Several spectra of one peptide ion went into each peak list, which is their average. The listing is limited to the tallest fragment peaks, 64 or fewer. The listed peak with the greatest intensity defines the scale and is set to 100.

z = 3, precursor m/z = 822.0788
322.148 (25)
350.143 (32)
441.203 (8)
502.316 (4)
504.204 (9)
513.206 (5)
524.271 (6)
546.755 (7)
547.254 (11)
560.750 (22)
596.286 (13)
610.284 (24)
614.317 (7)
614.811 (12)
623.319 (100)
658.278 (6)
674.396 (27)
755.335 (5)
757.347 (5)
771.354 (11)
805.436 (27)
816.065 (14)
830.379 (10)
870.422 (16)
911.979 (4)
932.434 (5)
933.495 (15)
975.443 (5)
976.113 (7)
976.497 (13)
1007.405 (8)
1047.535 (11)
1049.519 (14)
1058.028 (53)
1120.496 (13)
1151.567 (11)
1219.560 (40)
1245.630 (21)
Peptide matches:
1) YWYELDHIVPTNQMTALLEK [high]
Calculated monoisotopic mass: 2463.2144 Da; Explained intensity: 86%
Labelled peaks: 502.32 y(4)+; 674.40 y(6)+; 805.44 y(7)+; 933.50 y(8)+; 1047.54 y(9)+; 524.27 y(9)++; 1245.63 y(11)+; 623.32 y(11)++; 911.98 y(16)++; 976.50 y(17)++; 1058.03 y(18)++; 350.14 b(2)+; 513.21 b(3)+; 755.34 b(5)+; 1007.41 b(7)+; 504.20 b(7)++; 1120.50 b(8)+; 560.75 b(8)++; 1219.56 b(9)+; 610.28 b(9)++; 830.38 b(13)++; 614.32 y(11)-H2O++; 614.81 y(11)-NH3++; 1049.52 y(18)-NH3++; 757.35 b(12)-H2O++; 322.15 a(2)+; 816.07 parent-H2O+++; 441.20 int(PTNQ)

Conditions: Taxonomy: Zea mays. Peptide fragmentation: CID.